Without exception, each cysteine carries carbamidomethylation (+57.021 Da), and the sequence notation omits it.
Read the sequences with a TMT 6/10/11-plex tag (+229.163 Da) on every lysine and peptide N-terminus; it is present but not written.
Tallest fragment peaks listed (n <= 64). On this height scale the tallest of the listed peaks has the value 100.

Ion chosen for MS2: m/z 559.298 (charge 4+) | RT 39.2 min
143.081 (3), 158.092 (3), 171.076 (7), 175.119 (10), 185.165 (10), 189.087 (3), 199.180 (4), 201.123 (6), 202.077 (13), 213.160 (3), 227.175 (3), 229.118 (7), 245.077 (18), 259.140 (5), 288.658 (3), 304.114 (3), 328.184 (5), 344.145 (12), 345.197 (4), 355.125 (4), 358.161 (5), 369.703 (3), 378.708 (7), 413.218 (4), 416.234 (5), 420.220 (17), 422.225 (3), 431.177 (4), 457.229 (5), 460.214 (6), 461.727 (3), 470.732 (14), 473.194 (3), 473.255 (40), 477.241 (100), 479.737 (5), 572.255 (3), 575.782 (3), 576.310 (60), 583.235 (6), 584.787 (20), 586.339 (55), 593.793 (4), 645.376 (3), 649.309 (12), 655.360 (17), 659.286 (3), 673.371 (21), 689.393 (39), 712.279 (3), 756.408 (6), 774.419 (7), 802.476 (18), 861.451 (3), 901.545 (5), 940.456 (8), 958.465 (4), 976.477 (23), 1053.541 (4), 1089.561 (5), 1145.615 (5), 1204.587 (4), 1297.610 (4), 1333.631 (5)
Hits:
- DAGLSTSDIDEVILVGGSTR 0.99
PTMs: only the fixed ones
Cleavages seen: 17 of 19
Observed mass: 2233.163 Da
Assigned peaks:
- y5, 477.24
- y6, 576.31
- b4, 586.34
- b3, 473.26
- y7, 689.39
- b8, 976.48
- b5, 673.37
- y8, 802.48
- int(DE), 245.08
- b5-18, 655.36
- y4, 420.22
- int(DID), 344.15
- int(VI-28), 185.17
- y1, 175.12
- int(DI), 229.12
- b6, 774.42
- int(ST-18), 171.08
- b6-18, 756.41
- int(LS), 201.12
- y5-17, 460.21
- b11, 1333.63
- b2, 416.23
- int(IDEV), 457.23
- int(IDE), 358.16
- b9, 1089.56
- y2-17, 259.14
- y9, 901.55
- y11, 1145.62
- int(IL-28), 199.18
- int(SDID), 431.18
- b1, 345.20
- b10, 1204.59
- b8-18, 958.47
- int(VI), 213.16
- y1-17, 158.09
- int(ST), 189.09
- int(TSD), 304.11
- b7, 861.45
- a5, 645.38
- int(IL), 227.18
- y6^2, 288.66

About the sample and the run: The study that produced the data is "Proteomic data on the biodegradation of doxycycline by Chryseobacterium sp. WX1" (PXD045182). The sample was sourced from Chryseobacterium sp. P567. The sample: strain: WX1; material: cells; time: 24 h; medium: doxycycline degradation medium. The sample was digested using trypsin. Acquired on Orbitrap Exploris 480 with HCD.